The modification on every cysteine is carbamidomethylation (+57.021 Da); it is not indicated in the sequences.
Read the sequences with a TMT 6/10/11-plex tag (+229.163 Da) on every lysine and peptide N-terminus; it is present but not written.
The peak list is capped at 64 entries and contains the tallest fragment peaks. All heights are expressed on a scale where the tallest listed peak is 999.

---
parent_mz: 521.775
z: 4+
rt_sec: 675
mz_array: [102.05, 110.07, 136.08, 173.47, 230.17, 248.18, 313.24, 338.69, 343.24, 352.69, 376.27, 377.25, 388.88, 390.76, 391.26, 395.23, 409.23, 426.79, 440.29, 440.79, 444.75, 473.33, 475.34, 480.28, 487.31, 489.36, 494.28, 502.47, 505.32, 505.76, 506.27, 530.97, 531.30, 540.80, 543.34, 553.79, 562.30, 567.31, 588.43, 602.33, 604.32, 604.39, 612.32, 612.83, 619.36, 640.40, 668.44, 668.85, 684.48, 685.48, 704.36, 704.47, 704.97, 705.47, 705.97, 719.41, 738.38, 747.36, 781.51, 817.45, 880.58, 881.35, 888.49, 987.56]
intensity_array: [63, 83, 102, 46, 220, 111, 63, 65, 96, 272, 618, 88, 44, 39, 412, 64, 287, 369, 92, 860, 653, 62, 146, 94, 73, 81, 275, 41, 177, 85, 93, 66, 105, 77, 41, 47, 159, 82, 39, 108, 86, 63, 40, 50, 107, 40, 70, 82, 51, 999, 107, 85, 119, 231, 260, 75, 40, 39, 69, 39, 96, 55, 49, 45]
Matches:
- HAEHIAVYGEENEK | secure
PTMs: only the fixed ones; Formula: C86[13C]8H144N22[15N]2O29; Cleavages seen: 10 of 13; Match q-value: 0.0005; Protein's organism: Chaetomium thermophilum; Observed mass: 2083.071 Da
Labelled peaks: imm(E) = 102.05 | imm(H) = 110.07 | imm(Y) = 136.08 | cleaved tag = 230.17 | b4^2 = 352.69 | y1 = 376.27 | b5^2 = 409.23 | b6^2 = 444.75 | y2-18 = 487.31 | b7^2 = 494.28 | y2 = 505.32 | b3 = 567.31 | y3-17 = 602.33 | b9^2 = 604.32 | y3 = 619.36 | b10^2 = 668.85 | b4 = 704.36 | b5 = 817.45 | b6 = 888.49 | b7 = 987.56

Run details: Organism(s): Thermochaetoides thermophila. Recorded for this sample: strain: CGMCC 3.17990; material: mycelium; medium: CCM medium; time: 3 days growth; temperature: 30, 50 and 55 °C mixed in one TMT set; fraction: 11. Proteolysis: trypsin. Spectra from Q Exactive Plus, fragmentation method HCD.